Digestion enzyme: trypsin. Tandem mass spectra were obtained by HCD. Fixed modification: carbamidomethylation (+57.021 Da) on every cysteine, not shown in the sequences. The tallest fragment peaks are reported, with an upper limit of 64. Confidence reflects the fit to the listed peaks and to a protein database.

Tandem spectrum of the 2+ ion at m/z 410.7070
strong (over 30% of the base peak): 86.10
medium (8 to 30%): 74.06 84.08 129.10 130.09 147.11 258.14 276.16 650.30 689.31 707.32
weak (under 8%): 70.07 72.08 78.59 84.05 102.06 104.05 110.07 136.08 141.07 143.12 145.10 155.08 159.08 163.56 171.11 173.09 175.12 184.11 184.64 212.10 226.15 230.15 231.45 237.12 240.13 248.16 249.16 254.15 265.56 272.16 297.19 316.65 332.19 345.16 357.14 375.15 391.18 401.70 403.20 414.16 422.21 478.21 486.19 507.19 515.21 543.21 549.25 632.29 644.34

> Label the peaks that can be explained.
147.11: y1, 276.16: y2, 391.18: y3, 478.21: y4, 549.25: y5, 650.30: y6, 707.32: y7, 171.11: b2, 272.16: b3, 129.10: y1-H2O, 130.09: y1-NH3, 258.14: y2-H2O, 632.29: y6-H2O, 316.65: y6-H2O++, 689.31: y7-H2O, 345.16: y7-H2O++, 254.15: b3-H2O, 143.12: a2, 401.70: precursor-H2O++, 141.07: int. GT-H2O, 145.10: int. TA-CO, 155.08: int. TA-H2O, 159.08: int. GT, 173.09: int. TA, 375.15: int. TASD, 74.06: imm(T), 84.05: imm(E-H2O), 84.08: imm(K-NH3), 86.10: imm(L/I), 102.06: imm(E)

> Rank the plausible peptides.
* LGTASDEK (99%)

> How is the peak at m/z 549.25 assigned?
m/z 549.25 is due to y5, that is, the last 5 residues (ASDEK), charge 1+.

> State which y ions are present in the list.
y1, y2, y3, y4, y5, y6 and y7.